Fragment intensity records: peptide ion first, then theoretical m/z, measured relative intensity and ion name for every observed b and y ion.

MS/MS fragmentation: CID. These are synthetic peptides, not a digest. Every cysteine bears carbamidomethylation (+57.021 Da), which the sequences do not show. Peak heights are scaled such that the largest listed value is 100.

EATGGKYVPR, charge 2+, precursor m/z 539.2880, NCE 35
175.119	8 "y1"
201.087	4 "b2"
272.172	43 "y2"
331.703	4 "y5^2"
360.214	4 "y6^2"
371.240	25 "y3"
388.724	25 "y7^2"
403.706	2 "b8^2"
416.178	3 "b5"
439.248	100 "y8^2"
474.767	43 "y9^2"
534.303	37 "y4"
662.398	13 "y5"
707.336	6 "b7"
719.420	17 "y6"
776.441	22 "y7"
806.404	10 "b8"
877.489	13 "y8"
903.457	2 "b9"

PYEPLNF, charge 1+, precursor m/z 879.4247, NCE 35
261.123	2 "b2"
280.129	8 "y2"
390.166	12 "b3"
393.213	2 "y3"
487.219	4 "b4"
490.266	100 "y4"
600.303	22 "b5"
619.309	8 "y5"
714.346	89 "b6"

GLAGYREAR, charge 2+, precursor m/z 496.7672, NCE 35
171.113	19 "b2"
175.119	33 "y1"
242.150	5 "b3"
246.156	82 "y2"
299.171	4 "b4"
347.685	4 "y5^2"
374.193	2 "b7^2"
375.199	16 "y3"
376.196	15 "y6^2"
411.714	31 "y7^2"
462.235	4 "b5"
468.257	7 "y8^2"
531.300	3 "y4"
618.336	12 "b6"
694.363	4 "y5"
747.378	100 "b7"
751.385	6 "y6"
818.416	45 "b8"
822.422	6 "y7"